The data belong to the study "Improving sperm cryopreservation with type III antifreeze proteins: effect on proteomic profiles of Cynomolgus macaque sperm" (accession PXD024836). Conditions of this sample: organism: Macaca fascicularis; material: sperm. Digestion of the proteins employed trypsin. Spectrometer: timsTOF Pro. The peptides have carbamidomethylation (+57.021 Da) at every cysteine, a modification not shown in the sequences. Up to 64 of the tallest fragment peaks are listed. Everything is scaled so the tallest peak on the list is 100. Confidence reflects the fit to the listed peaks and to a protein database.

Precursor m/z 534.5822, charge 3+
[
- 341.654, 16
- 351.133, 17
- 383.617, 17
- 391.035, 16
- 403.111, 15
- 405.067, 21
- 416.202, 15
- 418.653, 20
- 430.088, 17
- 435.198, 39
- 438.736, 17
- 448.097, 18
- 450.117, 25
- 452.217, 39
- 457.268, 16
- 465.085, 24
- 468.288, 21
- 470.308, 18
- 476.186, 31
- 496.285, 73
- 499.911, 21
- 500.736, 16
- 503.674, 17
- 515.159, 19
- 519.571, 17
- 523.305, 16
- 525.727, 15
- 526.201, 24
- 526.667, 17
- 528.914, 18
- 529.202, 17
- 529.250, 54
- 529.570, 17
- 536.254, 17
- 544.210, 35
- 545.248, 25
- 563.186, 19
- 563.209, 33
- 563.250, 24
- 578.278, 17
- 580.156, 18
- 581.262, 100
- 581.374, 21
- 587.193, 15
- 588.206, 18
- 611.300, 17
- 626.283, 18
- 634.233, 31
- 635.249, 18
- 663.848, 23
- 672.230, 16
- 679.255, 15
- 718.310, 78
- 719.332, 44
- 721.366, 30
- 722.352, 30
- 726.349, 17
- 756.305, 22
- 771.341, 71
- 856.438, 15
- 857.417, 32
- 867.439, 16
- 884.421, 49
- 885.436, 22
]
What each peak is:
- 416.202: y6++
- 435.198: y3-NH3+
- 452.217: y3+
- 496.285: internal IRPE
- 528.914: parent-NH3+++
- 529.250: y8++
- 544.210: internal HENY
- 545.248: b4+
- 563.250: y4-H2O+
- 581.262: y4+
- 663.848: y10++
- 718.310: y5+
- 721.366: y11++
- 771.341: b6+
- 884.421: b7+
Candidates:
1. CDIRPEIHENYR (confident)
Mods: only the fixed ones
Chemical formula: C67H104N22O22S
Precursor error: -10.5 ppm
Explained intensity: 41%
Precursor neutral mass: 1600.725 Da
Peptide ends: one end was not made by the enzyme